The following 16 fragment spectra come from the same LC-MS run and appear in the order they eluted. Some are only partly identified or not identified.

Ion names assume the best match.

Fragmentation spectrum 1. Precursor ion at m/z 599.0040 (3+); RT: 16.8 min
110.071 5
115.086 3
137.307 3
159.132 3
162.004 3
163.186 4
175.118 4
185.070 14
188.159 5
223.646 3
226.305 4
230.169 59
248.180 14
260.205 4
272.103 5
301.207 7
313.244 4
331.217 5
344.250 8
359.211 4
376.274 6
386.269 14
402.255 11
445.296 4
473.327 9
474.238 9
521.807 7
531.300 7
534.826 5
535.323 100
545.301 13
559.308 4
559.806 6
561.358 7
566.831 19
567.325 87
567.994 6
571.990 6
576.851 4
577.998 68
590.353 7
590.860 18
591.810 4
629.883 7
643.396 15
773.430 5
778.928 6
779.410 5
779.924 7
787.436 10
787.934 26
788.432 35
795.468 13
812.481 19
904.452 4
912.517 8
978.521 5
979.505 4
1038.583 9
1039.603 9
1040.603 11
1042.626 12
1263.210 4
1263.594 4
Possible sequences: unidentified

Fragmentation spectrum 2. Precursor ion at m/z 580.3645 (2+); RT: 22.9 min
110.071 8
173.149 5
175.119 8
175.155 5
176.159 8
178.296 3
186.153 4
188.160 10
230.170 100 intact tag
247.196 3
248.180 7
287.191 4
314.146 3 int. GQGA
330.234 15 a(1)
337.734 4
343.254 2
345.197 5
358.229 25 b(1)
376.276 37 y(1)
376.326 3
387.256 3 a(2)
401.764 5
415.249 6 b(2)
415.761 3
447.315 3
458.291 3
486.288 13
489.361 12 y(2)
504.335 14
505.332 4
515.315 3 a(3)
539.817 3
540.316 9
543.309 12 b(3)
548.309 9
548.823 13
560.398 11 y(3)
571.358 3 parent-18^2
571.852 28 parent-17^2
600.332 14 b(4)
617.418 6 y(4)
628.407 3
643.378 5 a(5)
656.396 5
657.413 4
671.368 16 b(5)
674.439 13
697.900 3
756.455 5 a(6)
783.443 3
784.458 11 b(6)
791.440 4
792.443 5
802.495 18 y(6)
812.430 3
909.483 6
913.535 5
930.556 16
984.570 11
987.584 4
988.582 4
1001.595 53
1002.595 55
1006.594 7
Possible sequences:
1. [TMT6plex]-QGQGALK[TMT6plex] (possible, 50%)
2. [TMT6plex]-AGQNALK[TMT6plex] (unlikely, 30%)

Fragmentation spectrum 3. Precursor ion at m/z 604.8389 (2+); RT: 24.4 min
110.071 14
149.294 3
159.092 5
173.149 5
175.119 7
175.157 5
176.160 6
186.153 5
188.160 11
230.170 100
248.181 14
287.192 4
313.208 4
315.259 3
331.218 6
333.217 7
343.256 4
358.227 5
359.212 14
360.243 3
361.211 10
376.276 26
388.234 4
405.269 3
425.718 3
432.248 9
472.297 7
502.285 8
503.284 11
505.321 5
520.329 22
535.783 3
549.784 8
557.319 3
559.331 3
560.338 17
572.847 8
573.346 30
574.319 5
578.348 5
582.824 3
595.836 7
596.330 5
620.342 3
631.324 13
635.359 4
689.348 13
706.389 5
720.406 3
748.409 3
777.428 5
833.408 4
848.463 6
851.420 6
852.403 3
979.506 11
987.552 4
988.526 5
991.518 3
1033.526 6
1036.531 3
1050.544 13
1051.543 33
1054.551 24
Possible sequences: unidentified

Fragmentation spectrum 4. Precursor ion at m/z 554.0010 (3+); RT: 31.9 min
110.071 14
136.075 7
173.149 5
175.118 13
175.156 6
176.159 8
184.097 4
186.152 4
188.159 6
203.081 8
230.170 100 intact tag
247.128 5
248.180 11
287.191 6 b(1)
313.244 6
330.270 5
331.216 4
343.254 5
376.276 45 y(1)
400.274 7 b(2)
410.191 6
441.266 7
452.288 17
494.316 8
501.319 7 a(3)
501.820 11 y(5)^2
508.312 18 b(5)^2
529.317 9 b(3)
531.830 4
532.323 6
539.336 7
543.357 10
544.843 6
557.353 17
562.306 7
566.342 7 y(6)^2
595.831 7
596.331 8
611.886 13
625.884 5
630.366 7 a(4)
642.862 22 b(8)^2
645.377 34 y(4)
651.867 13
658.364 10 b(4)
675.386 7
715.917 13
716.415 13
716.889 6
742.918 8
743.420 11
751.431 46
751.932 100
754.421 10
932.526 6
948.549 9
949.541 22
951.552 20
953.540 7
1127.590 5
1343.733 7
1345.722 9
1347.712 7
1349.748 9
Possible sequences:
1. [TMT6plex]-GLEEK[TMT6plex]PGDK[TMT6plex] (probable, 90%)
Intensity explained: 33%

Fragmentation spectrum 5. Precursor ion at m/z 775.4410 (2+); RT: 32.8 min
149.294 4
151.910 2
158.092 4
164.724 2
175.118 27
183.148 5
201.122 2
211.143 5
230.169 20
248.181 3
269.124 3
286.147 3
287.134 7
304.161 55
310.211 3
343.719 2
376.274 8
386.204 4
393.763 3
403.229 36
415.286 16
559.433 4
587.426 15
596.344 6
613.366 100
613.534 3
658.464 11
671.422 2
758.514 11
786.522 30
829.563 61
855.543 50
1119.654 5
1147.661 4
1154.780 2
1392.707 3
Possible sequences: no peptide assigned

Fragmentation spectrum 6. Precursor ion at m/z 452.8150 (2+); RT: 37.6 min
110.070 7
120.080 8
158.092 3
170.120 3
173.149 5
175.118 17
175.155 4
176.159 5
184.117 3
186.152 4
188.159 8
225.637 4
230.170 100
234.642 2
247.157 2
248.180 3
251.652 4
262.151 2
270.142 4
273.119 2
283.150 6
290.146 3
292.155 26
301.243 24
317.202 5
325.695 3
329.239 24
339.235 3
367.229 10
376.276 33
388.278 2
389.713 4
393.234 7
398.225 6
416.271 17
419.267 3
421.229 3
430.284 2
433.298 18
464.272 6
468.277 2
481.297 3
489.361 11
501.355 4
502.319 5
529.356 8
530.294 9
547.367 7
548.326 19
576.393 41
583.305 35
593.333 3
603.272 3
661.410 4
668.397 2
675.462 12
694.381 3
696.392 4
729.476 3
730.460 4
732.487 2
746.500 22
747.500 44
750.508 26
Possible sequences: unidentified

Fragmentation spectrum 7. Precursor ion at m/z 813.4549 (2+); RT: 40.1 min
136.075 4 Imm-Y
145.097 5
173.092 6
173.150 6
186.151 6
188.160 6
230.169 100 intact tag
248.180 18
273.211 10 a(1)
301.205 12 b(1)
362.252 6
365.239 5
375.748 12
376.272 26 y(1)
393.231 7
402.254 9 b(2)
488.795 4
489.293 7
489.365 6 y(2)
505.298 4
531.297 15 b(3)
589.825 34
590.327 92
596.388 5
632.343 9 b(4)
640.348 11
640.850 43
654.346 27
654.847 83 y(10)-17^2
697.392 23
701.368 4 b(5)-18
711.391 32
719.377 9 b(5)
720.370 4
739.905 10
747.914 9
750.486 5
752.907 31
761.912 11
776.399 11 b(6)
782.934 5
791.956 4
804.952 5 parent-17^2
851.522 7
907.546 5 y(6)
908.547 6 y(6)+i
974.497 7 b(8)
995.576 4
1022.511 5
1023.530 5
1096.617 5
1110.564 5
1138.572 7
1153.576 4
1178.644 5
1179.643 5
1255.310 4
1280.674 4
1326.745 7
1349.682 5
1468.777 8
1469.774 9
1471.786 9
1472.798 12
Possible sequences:
1. [TMT6plex]-ATETSGPTYIK[TMT6plex] (probable, 90%)
Intensity explained: 37%

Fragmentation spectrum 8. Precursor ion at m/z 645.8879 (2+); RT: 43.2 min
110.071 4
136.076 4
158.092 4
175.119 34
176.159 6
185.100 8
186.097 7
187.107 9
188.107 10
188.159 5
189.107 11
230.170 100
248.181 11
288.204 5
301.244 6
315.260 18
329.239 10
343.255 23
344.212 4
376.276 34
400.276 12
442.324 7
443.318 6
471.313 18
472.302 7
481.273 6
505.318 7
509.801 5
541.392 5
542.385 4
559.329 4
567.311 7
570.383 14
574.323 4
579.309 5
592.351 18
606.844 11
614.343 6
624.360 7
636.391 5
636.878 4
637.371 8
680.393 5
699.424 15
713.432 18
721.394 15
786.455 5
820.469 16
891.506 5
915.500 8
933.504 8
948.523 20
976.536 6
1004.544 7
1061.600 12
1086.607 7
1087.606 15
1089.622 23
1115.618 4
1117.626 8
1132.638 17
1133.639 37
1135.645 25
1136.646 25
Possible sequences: none found

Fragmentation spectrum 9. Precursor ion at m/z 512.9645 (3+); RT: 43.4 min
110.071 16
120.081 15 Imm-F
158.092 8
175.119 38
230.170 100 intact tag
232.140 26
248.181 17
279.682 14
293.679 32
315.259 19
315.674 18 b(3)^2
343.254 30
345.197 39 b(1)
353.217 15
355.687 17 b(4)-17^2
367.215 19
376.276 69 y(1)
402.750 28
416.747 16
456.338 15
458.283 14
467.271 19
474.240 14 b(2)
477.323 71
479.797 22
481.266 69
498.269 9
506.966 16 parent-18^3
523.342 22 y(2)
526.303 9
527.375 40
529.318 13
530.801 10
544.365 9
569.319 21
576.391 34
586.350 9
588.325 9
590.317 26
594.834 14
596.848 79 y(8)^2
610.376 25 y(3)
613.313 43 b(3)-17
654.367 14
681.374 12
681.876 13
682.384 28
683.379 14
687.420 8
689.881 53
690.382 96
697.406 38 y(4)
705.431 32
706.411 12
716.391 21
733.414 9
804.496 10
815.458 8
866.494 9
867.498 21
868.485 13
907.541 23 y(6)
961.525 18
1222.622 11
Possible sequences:
1. [TMT6plex]-DERPLSSFK[TMT6plex] (probable, 95%)
Intensity explained: 32%

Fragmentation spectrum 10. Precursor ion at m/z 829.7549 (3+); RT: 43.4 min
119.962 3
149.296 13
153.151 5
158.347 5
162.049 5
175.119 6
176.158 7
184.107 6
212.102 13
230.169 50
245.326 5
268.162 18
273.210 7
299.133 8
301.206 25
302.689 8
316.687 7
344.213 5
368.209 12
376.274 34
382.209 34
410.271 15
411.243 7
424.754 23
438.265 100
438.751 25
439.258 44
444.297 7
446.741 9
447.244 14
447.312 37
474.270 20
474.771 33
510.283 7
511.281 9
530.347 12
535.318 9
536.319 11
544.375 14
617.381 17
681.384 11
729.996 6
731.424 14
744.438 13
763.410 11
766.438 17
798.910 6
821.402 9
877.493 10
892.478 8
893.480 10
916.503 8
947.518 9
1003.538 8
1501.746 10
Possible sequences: unidentified

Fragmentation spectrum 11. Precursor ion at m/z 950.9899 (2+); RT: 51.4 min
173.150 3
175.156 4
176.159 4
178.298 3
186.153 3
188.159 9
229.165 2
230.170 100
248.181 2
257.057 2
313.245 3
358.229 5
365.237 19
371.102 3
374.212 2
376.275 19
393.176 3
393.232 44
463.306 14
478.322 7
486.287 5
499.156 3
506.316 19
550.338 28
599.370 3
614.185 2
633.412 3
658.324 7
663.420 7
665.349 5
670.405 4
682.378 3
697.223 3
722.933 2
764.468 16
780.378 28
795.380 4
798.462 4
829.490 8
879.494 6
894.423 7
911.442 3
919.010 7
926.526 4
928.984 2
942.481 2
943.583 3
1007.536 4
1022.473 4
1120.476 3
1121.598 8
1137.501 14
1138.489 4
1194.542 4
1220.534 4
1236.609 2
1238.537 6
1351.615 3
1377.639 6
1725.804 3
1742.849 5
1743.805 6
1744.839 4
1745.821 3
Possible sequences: not identified

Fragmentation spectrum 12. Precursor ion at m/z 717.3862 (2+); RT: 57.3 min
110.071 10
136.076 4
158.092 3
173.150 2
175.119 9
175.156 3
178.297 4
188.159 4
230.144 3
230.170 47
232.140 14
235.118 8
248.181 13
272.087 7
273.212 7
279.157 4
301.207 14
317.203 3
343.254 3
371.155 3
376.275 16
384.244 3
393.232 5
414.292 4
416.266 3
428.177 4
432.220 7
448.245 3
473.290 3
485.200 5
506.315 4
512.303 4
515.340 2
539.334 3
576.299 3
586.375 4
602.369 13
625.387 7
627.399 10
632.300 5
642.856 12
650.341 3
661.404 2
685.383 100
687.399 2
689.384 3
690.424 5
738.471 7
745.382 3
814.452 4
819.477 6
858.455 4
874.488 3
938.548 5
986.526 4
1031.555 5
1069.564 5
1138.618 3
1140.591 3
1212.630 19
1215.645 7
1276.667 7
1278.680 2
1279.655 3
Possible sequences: unassigned

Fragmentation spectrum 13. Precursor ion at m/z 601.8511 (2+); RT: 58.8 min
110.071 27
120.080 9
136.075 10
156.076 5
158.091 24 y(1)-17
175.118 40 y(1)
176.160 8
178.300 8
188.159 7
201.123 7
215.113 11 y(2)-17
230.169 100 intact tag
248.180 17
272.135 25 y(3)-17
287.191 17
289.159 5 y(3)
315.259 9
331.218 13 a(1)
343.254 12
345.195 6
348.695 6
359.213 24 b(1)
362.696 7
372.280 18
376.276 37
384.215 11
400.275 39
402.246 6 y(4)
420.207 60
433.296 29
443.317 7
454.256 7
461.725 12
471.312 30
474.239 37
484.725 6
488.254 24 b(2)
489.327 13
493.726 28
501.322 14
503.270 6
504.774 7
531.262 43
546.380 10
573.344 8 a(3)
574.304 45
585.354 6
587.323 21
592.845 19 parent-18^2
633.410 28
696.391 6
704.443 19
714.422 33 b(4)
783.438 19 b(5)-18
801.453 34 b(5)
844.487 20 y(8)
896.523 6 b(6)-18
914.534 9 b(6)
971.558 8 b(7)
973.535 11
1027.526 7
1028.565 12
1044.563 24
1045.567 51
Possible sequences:
1. [TMT6plex]-EELLSLGGR (probable, 95%)
Intensity explained: 35%

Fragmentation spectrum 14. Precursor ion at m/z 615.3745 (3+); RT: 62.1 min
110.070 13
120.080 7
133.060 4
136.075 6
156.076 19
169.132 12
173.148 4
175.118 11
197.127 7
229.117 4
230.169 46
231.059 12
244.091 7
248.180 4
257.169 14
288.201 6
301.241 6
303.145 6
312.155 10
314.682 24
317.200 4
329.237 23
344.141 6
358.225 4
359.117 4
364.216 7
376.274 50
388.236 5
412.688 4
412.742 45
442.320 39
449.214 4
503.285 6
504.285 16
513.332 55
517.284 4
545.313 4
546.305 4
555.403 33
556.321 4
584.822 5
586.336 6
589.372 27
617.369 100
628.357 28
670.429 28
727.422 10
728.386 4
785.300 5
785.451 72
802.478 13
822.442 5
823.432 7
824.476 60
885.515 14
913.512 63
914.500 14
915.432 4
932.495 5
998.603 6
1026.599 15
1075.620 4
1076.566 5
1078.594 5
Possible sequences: unknown

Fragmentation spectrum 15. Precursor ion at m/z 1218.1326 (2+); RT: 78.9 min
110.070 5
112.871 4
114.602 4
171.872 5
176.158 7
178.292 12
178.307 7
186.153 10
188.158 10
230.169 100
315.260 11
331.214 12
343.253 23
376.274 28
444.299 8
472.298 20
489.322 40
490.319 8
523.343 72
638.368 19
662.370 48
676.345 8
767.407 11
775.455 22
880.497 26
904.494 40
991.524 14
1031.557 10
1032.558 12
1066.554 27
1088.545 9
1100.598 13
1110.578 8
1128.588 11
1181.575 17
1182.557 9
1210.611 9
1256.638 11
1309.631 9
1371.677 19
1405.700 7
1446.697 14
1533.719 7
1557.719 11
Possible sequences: none found

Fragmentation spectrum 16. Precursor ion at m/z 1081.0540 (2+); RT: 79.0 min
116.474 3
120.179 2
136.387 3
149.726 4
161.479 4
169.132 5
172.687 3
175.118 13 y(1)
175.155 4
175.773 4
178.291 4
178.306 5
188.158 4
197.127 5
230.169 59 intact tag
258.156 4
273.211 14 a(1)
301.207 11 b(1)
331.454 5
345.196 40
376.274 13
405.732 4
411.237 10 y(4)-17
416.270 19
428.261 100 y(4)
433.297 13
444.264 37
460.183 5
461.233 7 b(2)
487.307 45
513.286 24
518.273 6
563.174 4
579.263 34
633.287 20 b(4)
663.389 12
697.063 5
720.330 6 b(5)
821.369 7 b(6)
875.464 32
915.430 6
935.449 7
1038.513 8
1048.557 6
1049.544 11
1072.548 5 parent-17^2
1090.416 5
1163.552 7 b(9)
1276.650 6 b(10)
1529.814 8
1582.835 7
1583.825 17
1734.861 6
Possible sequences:
1. [TMT6plex]-AC[Carbamidomethyl]GDSTLTQITAGLDPVGR (likely, 75%)

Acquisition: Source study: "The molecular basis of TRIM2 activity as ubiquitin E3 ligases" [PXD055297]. Species listed for the study: Homo sapiens and Mus musculus. Digested with trypsin. Precursors were fragmented using HCD.